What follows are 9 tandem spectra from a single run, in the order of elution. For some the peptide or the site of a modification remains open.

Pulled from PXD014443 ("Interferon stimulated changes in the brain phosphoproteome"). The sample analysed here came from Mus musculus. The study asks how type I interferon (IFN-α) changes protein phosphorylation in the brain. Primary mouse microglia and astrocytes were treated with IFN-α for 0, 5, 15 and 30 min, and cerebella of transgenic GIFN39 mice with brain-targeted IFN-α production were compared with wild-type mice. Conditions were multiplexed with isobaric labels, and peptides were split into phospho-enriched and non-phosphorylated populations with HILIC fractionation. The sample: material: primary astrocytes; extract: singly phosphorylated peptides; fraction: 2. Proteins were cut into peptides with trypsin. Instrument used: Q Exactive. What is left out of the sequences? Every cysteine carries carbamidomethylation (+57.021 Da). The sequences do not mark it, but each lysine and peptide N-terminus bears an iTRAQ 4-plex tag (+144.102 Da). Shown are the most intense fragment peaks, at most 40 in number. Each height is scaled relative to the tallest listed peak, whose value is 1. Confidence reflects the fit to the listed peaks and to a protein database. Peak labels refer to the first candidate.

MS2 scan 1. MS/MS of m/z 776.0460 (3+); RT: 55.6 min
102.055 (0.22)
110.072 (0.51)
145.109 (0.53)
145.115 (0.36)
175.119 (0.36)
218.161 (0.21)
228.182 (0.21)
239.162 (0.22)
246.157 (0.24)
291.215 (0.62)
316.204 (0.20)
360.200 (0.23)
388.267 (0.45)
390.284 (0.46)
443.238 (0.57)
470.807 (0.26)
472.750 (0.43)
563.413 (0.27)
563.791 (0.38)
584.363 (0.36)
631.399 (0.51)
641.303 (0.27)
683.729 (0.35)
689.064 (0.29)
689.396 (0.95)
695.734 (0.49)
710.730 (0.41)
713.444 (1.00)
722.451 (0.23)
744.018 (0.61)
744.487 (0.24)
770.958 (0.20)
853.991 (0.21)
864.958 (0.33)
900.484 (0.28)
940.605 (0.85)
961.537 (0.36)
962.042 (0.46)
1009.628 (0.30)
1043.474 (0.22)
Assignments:
  291.215 y1+
  388.267 y2+
  631.399 y4+
  316.204 y4++
  744.487 y5+
  940.605 y7+
  470.807 y7++
  246.157 b1+
  360.200 b2+
  1009.628 y8-H3PO4+
  713.444 y11-H3PO4++
  443.238 b3-H3PO4+
  218.161 a1+
  145.109 cleaved tag
Best candidate: TNT(ph)M(ox)NGSKS(ph)PVISRPK picked at isotope +1, 0.50 / TNT(ph)M(ox)N(deam)GS(ph)KSPVISRPK, 0.45
Protein match: Protein enabled homolog (Enah, Q03173)

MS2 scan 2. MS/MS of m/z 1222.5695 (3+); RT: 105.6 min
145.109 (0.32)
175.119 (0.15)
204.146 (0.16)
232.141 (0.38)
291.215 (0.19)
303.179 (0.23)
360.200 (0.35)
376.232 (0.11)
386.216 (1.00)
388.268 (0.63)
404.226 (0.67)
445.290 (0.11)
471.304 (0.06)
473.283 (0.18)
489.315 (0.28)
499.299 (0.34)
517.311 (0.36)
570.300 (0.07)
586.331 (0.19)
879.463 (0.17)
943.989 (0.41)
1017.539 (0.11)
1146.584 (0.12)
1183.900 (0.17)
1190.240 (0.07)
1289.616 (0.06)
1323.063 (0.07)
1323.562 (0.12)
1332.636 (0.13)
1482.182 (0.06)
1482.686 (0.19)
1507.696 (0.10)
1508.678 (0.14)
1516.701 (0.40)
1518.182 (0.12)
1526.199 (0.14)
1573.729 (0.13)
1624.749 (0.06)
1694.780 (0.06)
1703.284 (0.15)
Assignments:
  291.215 y1+
  388.268 y2+
  1017.539 y7+
  1146.584 y8+
  879.463 y14++
  943.989 y15++
  232.141 b1+
  303.179 b2+
  404.226 b3+
  517.311 b4+
  1482.182 y26-H2O++
  1482.686 y26-NH3++
  386.216 b3-H2O+
  499.299 b4-H2O+
  586.331 b5-H3PO4+
  204.146 a1+
  376.232 a3+
  489.315 a4+
  145.109 cleaved tag
Best candidate: SATLS(ph)STESTASGMQDEVRAVGEEQRSEEPK picked at isotope +1, 0.25 / SATLSS(ph)TESTASGMQDEVRAVGEEQRSEEPK picked at isotope +1, 0.25 / SATLSST(ph)ESTASGMQDEVRAVGEEQRSEEPK picked at isotope +1, 0.15 / SATLS(ph)STESTASGMQ(deam)DEVRAVGEEQRSEEPK, 0.10

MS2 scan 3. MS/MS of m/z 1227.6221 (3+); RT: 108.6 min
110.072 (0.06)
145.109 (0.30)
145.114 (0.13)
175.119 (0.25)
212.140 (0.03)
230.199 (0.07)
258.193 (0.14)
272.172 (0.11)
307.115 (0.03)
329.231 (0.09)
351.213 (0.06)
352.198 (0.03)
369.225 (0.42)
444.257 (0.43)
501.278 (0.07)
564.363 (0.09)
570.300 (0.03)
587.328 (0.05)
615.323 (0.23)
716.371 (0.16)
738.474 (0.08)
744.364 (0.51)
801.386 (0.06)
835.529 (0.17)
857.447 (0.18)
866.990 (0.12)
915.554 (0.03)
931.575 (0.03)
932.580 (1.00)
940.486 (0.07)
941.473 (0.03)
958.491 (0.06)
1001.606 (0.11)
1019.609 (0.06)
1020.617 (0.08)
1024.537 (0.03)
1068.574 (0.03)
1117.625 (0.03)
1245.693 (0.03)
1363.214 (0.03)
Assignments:
  175.119 y1+
  272.172 y2+
  369.225 y3+
  738.474 y5+
  835.529 y6+
  932.580 y7+
  258.193 b1+
  329.231 b2+
  444.257 b3+
  501.278 b4+
  615.323 b5+
  744.364 b6+
  857.447 b7+
  958.491 b8+
  351.213 y3-H2O+
  352.198 y3-NH3+
  915.554 y7-NH3+
  1001.606 y8-H3PO4+
  866.990 y13-H3PO4++
  1363.214 y23-H3PO4++
  940.486 b8-H2O+
  941.473 b8-NH3+
  230.199 a1+
  587.328 a5+
  716.371 a6+
  564.363 int(PPPK)
  145.109 cleaved tag
Best candidate: IADGNEITTGTMVSSIDSEKQDS(ph)PPPKPPR picked at isotope +1, 0.45 / IADGNEITTGTMVSSIDS(ph)EKQDSPPPKPPR picked at isotope +1, 0.45
These differ only in where the modification sits.
Protein match: Tyrosine-protein phosphatase non-receptor type 12 (Ptpn12, P35831)

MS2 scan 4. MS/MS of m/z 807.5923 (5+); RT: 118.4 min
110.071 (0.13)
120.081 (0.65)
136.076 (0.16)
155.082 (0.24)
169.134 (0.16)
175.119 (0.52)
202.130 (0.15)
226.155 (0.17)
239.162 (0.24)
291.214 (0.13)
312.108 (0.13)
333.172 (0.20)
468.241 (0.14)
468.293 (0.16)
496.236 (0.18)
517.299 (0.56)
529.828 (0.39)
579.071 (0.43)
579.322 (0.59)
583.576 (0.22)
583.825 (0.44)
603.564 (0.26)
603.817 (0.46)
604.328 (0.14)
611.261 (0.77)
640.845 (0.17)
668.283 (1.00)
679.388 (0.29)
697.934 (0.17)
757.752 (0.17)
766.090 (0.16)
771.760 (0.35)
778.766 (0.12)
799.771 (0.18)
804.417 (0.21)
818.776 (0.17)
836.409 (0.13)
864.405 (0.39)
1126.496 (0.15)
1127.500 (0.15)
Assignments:
  175.119 y1+
  468.293 y4+
  679.388 y6+
  517.299 y9++
  804.417 y22+++
  202.130 b1+
  333.172 b2+
  496.236 b3+
  611.261 b4+
  668.283 b5+
  864.405 b7+
  1126.496 b9+
  468.241 a3+
  836.409 a7+
  155.082 int(GP)
  120.081 Imm-F
  136.076 Imm-Y
  1127.500 b9+ iso1
Best candidate: GMYDGPVFDLTTT(ph)PKGGTPAGSTRGS(ph)PTRPNPPVR picked at isotope +1, 0.20 / GMYDGPVFDLTTTPKGGT(ph)PAGSTRGS(ph)PTRPNPPVR picked at isotope +1, 0.15 / GMYDGPVFDLTTTPKGGTPAGS(ph)TRGS(ph)PTRPNPPVR picked at isotope +1, 0.05 / GMYDGPVFDLT(ph)TTPKGGTPAGSTRGS(ph)PTRPNPPVR picked at isotope +1, 0.05
These differ only in where the modification sits.

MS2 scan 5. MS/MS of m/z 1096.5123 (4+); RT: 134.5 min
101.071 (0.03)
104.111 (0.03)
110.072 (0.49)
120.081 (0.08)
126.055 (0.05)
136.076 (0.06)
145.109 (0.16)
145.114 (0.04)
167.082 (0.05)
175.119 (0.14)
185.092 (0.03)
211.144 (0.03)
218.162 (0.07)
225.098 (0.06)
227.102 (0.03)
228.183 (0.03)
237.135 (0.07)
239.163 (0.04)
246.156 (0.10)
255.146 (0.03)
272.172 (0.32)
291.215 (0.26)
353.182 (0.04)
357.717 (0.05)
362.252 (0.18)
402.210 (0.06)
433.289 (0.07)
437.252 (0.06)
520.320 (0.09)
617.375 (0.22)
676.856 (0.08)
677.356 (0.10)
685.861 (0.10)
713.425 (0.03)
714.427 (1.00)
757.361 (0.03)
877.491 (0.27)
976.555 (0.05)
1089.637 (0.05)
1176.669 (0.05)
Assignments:
  291.215 y1+
  362.252 y2+
  433.289 y3+
  520.320 y4+
  617.375 y5+
  714.427 y6+
  357.717 y6++
  877.491 y7+
  976.555 y8+
  1089.637 y9+
  1176.669 y10+
  246.156 b1+
  402.210 b3-H3PO4+
  218.162 a1+
  167.082 int(PS-H2O)
  185.092 int(PS)
  211.144 int(PI)
  225.098 int(HS)
  237.135 int(VH)
  353.182 int(PPSA)
  437.252 int(VHSL)
  101.071 Imm-Q
  110.072 Imm-H
  136.076 Imm-Y
  145.109 cleaved tag
Best candidate: TSS(ph)NASTISGRLS(ph)PIM(ox)TEQDDLGDGDVHSLVYPPSAAK picked at isotope +2, 0.20 / TS(ph)SNASTISGRLS(ph)PIM(ox)TEQDDLGDGDVHSLVYPPSAAK picked at isotope +2, 0.15 / TSSNAS(ph)TISGRLS(ph)PIM(ox)TEQDDLGDGDVHSLVYPPSAAK picked at isotope +2, 0.05 / TSS(ph)NAS(ph)TISGRLSPIM(ox)TEQDDLGDGDVHSLVYPPSAAK picked at isotope +2, 0.05
These differ only in where the modification sits.

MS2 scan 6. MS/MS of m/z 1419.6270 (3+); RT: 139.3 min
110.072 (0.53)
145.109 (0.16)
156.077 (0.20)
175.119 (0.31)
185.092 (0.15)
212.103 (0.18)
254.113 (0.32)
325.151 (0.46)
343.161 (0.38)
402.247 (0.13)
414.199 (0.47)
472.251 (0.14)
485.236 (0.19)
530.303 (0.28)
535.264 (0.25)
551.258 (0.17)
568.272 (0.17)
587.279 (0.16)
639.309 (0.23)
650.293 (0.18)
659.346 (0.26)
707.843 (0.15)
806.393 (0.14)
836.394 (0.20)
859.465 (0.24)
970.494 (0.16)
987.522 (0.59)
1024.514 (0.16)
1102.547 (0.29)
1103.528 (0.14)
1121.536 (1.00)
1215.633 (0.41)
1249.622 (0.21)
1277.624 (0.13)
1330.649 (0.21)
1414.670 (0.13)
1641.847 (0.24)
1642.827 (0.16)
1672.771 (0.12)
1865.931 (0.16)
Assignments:
  175.119 y1+
  402.247 y3+
  530.303 y4+
  659.346 y5+
  859.465 y7+
  987.522 y8+
  1102.547 y9+
  1215.633 y10+
  1330.649 y11+
  1641.847 y14+
  535.264 b3+
  650.293 b4+
  806.393 b5+
  970.494 y8-NH3+
  1865.931 y17-NH3+
  1103.528 b8-H3PO4+
  185.092 int(SP)
  212.103 int(PN)
  343.161 int(GSPT)
  485.236 int(EQLN)
  110.072 Imm-H
  145.109 cleaved tag
Best candidate: FQDDRVT(ph)N(deam)GVHQEPNT(ph)GSSPGSPTLDIDQSIEQLNR, 0.35 / FQDDRVTNGVHQEPNTGSS(ph)PGS(ph)PTLDIDQSIEQLNR picked at isotope +1, 0.20 / FQDDRVTNGVHQEPNTGS(ph)SPGS(ph)PTLDIDQSIEQLNR picked at isotope +1, 0.05

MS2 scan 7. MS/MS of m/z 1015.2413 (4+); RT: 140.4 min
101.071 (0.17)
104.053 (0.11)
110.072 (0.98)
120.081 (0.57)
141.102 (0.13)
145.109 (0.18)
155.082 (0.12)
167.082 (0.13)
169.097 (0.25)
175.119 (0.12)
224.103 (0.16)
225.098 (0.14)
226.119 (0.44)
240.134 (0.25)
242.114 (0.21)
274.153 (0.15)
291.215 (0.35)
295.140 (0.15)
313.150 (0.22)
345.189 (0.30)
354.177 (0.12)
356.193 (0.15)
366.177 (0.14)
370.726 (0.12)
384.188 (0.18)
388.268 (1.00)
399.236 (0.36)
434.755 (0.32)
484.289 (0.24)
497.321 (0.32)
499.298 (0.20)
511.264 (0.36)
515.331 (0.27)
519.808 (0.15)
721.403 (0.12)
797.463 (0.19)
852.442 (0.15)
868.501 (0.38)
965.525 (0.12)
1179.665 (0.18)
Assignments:
  291.215 y1+
  388.268 y2+
  1179.665 y9+
  274.153 b1+
  345.189 b2+
  499.298 y3-NH3+
  511.264 b4-H3PO4+
  721.403 b6-H3PO4+
  852.442 b7-H3PO4+
  965.525 b8-H3PO4+
  141.102 int(AP-CO)
  169.097 int(AP)
  226.119 int(PQ)
  295.140 int(QSP-H2O)
  313.150 int(QSP)
  354.177 int(PQQ)
  101.071 Imm-Q
  104.053 Imm-M
  110.072 Imm-H
  120.081 Imm-F
  145.109 cleaved tag
Best candidate: EAPS(ph)PLMIHS(ph)PQMPQFQSLTHQSPPQQNVQPK picked at isotope +2, 0.45 / EAPS(ph)PLMIHSPQMPQFQSLTHQS(ph)PPQQNVQPK picked at isotope +2, 0.30 / EAPS(ph)PLMIHSPQMPQFQS(ph)LTHQSPPQQNVQPK picked at isotope +2, 0.05
These differ only in where the modification sits.
Protein match: Bromodomain-containing protein 4 (Brd4, Q9ESU6)

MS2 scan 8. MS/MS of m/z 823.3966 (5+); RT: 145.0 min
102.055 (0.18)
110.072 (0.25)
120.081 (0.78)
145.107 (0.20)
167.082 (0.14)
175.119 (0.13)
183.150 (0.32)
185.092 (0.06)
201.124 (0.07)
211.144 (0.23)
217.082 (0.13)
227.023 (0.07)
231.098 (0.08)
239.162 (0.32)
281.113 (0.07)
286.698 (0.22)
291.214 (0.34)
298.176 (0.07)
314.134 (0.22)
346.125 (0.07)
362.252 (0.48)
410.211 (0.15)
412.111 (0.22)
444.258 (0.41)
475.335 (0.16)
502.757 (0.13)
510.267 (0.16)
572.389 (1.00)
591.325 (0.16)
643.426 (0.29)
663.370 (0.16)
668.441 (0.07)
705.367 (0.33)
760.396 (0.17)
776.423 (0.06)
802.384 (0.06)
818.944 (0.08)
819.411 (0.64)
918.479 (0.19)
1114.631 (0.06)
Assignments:
  291.214 y1+
  362.252 y2+
  475.335 y3+
  572.389 y4+
  286.698 y4++
  643.426 y5+
  444.258 b3+
  591.325 b4+
  705.367 b5+
  819.411 b6+
  918.479 b7+
  802.384 b6-NH3+
  167.082 int(PS-H2O)
  183.150 int(PL-CO)
  185.092 int(PS)
  201.124 int(LS)
  211.144 int(PL)
  217.082 int(SE)
  231.098 int(ET)
  298.176 int(PLS)
  346.125 int(SEE)
  102.055 Imm-E
  120.081 Imm-F
Best candidate: VAEFNNVT(ph)PLSEEEVTSVKDMS(ph)PSAETEAPLAK picked at isotope +1, 0.15 / VAEFNNVTPLSEEEVTSVKDMS(ph)PSAET(ph)EAPLAK picked at isotope +1, 0.10 / VAEFNNVT(ph)PLSEEEVTSVKDMSPSAET(ph)EAPLAK picked at isotope +1, 0.10 / VAEFNNVTPLS(ph)EEEVTSVKDMS(ph)PSAETEAPLAK picked at isotope +1, 0.05
These differ only in where the modification sits.

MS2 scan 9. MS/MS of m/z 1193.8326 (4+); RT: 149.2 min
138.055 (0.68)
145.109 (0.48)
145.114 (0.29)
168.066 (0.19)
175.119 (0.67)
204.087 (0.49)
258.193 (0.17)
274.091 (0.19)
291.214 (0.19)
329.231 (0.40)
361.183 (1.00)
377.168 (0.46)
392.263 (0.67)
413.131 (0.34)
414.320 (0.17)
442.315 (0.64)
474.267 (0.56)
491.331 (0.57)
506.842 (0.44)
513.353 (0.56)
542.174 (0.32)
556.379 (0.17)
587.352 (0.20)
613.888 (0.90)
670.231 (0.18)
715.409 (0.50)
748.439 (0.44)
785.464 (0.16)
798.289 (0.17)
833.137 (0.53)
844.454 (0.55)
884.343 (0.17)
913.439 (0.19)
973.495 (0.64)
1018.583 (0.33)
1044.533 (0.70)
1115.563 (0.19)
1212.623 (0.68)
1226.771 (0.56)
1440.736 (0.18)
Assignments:
  175.119 y1+
  361.183 y3+
  474.267 y4+
  587.352 y5+
  715.409 y6+
  844.454 y7+
  973.495 y8+
  1044.533 y9+
  1115.563 y10+
  1212.623 y11+
  258.193 b1+
  329.231 b2+
  442.315 b3+
  513.353 b4+
  506.842 b7++
  556.379 b8++
  1226.771 b9+
  613.888 b9++
  748.439 b12++
  414.320 a3+
  145.109 cleaved tag
Best candidate: IALALNKVDGPDVALKDSDQVAQS(ph)DGEES(ph)PAAEEQLLGER picked at isotope +2, 0.40 / IALALNKVDGPDVALKDS(ph)DQVAQSDGEES(ph)PAAEEQLLGER picked at isotope +2, 0.40 / IALALNKVDGPDVALKDS(ph)DQVAQS(ph)DGEESPAAEEQLLGER picked at isotope +2, 0.05
These differ only in where the modification sits.
Protein match: Protein transport protein Sec31A (Sec31a, Q3UPL0)